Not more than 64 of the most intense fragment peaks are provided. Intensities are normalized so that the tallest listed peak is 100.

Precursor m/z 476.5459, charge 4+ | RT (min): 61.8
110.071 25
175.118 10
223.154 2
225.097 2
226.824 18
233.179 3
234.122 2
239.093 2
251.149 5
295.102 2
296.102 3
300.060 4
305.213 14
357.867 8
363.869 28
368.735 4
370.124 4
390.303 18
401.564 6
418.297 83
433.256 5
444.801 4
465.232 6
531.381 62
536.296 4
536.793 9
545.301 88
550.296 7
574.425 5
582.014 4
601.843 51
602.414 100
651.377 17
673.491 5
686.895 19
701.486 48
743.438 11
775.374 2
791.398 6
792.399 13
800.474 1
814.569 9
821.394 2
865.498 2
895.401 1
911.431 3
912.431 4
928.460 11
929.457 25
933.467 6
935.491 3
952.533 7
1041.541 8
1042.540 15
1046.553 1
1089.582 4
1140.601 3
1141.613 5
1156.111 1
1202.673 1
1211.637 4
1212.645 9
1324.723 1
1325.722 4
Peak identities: {"175.118": "y1", "368.735": "y3²⁺", "865.498": "y4", "433.256": "y4²⁺", "952.533": "y5", "545.301": "y6²⁺", "363.869": "y6³⁺", "1202.673": "y7", "601.843": "y7²⁺", "401.564": "y7³⁺", "651.377": "y8²⁺", "686.895": "y9²⁺", "743.438": "y10²⁺", "418.297": "b1", "531.381": "b2", "602.414": "b3", "701.486": "b4", "814.569": "b5", "536.296": "y6-H2O²⁺", "536.793": "y6-NH3²⁺", "390.303": "a1", "574.425": "a3", "673.491": "a4", "223.154": "internal-IH-CO", "225.097": "internal-HS", "251.149": "internal-IH", "110.071": "Imm-H", "305.213": "intact tag"}
Rank 1: (+304.21)-IIAVIHSEK(+304.21)ER
Confidence: 99%
Mods: a TMTpro tag on the N-terminus and a TMTpro tag on K9; Calculated monoisotopic mass: 1902.1548 Da; Precursor mass error: -0.1 ppm; Explained intensity: 76%; Bond coverage: 9 of 10; Neutral mass: 1902.154 Da; Residues the ladder does not order: K9-E10

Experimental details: The proteins were cleaved with trypsin. Instrument of acquisition: Orbitrap Fusion Lumos.